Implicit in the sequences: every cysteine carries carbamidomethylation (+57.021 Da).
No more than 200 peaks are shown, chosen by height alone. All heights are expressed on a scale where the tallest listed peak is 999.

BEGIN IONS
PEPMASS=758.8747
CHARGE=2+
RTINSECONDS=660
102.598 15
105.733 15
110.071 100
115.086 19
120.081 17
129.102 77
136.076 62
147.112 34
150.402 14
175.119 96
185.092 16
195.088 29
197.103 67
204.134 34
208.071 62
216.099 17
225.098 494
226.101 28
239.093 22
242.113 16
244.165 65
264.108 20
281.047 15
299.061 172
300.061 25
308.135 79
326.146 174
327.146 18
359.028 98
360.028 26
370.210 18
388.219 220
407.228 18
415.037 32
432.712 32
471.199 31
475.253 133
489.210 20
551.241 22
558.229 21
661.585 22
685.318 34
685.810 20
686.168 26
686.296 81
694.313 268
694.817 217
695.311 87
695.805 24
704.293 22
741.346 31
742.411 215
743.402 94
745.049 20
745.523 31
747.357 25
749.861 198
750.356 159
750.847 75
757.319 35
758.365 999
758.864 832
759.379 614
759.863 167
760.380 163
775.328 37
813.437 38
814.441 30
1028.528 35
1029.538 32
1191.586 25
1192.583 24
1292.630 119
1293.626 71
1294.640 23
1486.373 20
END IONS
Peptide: SHTYSQAPGLSPSGK - very high, 99%
Modifications: none
Elemental formula: C65H101N19O23
Share of listed intensity explained: 38%
Neutral mass: 1515.735 Da
Stretches of unproven order: S1-H2, S5-Q6, P8-L10, P12-S13
Peak assignments: 225.098 -> b2; 388.219 -> y4; 742.411 -> y8; 749.861 -> parent-18^2; 326.146 -> b3; 750.356 -> parent-18^2 isotope; 475.253 -> y5; 1292.630 -> y13; 110.071 -> H immonium; 686.296 -> b6-18; 308.135 -> b3-18; 129.102 -> y1-18; 1293.626 -> y13 isotope; 197.103 -> a2; 136.076 -> Y immonium; 813.437 -> y9; 775.328 -> b7; 1028.528 -> y11; 147.112 -> y1; 204.134 -> y2; 1029.538 -> y11 isotope; 471.199 -> b4-18; 814.441 -> y9 isotope; 226.101 -> b2 isotope; 1191.586 -> y12; 1192.583 -> y12 isotope; 1294.640 -> y13 2nd isotope; 704.293 -> b6; 558.229 -> b5-18; 489.210 -> b4; 685.810 -> b14^2; 370.210 -> y4-18; 327.146 -> b3 isotope; 407.228 -> y9^2; 216.099 -> int. SQ; 185.092 -> int. SP; 242.113 -> int. PSG

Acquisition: The sample under study is from Homo sapiens. Targeted quantitative mass spectrometry of ERK phospho-forms (unphosphorylated, mono- and doubly phosphorylated peptides) on a Q Exactive. Fragmentation = HCD.